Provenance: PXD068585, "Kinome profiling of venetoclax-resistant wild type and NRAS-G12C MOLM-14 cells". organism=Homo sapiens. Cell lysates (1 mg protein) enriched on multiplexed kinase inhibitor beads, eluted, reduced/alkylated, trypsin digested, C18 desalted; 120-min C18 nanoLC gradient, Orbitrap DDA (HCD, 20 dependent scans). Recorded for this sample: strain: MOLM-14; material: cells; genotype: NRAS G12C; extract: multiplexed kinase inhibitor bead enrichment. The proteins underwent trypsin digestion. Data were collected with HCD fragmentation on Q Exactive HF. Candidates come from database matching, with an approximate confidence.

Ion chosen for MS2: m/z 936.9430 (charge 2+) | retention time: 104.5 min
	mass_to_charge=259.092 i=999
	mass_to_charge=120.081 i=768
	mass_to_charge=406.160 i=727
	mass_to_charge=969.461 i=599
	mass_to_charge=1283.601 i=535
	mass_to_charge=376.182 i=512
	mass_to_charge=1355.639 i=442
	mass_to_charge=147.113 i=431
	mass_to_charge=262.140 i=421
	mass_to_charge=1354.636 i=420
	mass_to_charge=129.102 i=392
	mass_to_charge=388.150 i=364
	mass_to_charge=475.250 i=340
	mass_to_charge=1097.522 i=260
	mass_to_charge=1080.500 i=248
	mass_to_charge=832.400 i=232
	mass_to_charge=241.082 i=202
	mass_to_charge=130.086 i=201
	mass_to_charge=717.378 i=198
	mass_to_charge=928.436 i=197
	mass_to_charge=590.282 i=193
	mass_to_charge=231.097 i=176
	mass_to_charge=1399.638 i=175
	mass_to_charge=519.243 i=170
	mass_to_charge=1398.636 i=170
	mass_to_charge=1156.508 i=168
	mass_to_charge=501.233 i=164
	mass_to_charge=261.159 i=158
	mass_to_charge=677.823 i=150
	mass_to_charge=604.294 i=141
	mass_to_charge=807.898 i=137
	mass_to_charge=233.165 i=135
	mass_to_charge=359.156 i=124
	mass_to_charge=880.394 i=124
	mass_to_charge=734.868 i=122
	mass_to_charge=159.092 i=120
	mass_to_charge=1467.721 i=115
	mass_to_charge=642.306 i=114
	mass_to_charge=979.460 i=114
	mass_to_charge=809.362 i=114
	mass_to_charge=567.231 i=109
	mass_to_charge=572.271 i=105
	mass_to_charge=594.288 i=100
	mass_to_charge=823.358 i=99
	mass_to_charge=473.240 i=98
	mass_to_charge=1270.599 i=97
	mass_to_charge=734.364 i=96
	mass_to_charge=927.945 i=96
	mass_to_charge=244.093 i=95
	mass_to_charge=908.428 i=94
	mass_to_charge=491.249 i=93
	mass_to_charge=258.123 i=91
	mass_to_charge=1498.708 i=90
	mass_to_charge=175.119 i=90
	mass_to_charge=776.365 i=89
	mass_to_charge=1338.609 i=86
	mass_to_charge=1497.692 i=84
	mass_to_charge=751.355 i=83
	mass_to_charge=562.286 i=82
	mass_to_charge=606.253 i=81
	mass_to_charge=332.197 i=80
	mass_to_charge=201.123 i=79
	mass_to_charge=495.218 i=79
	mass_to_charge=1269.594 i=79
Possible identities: {"EEFLAWQHDLEVNDK": 0.99}
PTMs: none | Monoisotopic mass: 1871.8690 Da | Precursor error: +1.3 ppm | Explained intensity: 90% | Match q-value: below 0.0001 | From protein: 5'-AMP-activated protein kinase subunit beta-1 (PRKAB1, Q9Y478) | Neutral mass: 1871.871 Da
Peaks accounted for:
y1: 147.113
y2: 262.140
y3: 376.182
y4: 475.250
y5: 604.294
y6: 717.378
y7: 832.400
y8: 969.461
y9: 1097.522
y10: 1283.601
y10++: 642.306
y11: 1354.636
y11++: 677.823
y12: 1467.721
y12++: 734.364
y13++: 807.898
b2: 259.092
b3: 406.160
b4: 519.243
b5: 590.282
b6: 776.365
b9: 1156.508
b10: 1269.594
b11: 1398.636
b12: 1497.692
y1-H2O: 129.102
y1-NH3: 130.086
y3-NH3: 359.156
y9-NH3: 1080.500
b2-H2O: 241.082
b3-H2O: 388.150
b4-H2O: 501.233
b5-H2O: 572.271
a2: 231.097
a4: 491.249
a5: 562.286
p-NH3++: 928.436
int FL-CO: 233.165
int AW: 258.123
int FL: 261.159
int FLA: 332.197
int HDLE: 495.218
int WQHD: 567.231
F immonium: 120.081
W immonium: 159.092
y12++ iso1: 734.868
b10 iso1: 1270.599
y11 iso1: 1355.639
b11 iso1: 1399.638
b12 iso1: 1498.708